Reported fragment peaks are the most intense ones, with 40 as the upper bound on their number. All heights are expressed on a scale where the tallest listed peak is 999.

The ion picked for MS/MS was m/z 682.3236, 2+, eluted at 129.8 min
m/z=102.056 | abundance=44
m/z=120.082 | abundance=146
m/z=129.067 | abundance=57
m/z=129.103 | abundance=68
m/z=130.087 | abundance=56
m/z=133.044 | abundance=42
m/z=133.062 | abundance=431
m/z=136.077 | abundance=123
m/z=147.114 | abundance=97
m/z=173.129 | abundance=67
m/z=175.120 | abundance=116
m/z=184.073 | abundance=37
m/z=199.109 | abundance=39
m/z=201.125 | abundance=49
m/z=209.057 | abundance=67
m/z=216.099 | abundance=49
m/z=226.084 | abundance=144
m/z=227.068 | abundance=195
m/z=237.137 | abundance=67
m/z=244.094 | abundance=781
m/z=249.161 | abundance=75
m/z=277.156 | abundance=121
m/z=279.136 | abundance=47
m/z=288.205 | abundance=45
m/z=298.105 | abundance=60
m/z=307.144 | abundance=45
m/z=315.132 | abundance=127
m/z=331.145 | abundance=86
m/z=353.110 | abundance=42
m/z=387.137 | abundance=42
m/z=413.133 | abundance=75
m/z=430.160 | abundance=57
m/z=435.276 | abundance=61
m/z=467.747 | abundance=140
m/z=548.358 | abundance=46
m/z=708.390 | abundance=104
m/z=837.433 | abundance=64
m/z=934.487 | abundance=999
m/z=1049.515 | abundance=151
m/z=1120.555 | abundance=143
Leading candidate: DQADPQ(deam)C(cam)LFLR (99%)
Formula: C58H90N16O20S
Calculated mass: 1362.6238 Da
Error: +6.5 ppm
Matched intensity: 69%
Observed mass: 1362.633 Da
Order not shown by the fragments: D1-Q2
Peak labels: F immonium = 120.08, C(cam) immonium = 133.04, y1 = 175.12, a2 = 216.10, b2-H2O = 226.08, b2-NH3 = 227.07, b2 = 244.09, y2 = 288.21, b3-NH3 = 298.11, b3 = 315.13, int(PQ(deam)C(cam)) = 387.14, b4-NH3 = 413.13, b4 = 430.16, y3 = 435.28, y7²⁺ = 467.75, y4 = 548.36, y5 = 708.39, y6 = 837.43, y7 = 934.49, y8 = 1049.52, y9 = 1120.56

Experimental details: Sample source (organism): Homo sapiens. Recorded for this sample: method: Q Exactive, LC-MS/MS. Proteolysis was carried out with trypsin. Ions fragmented via HCD.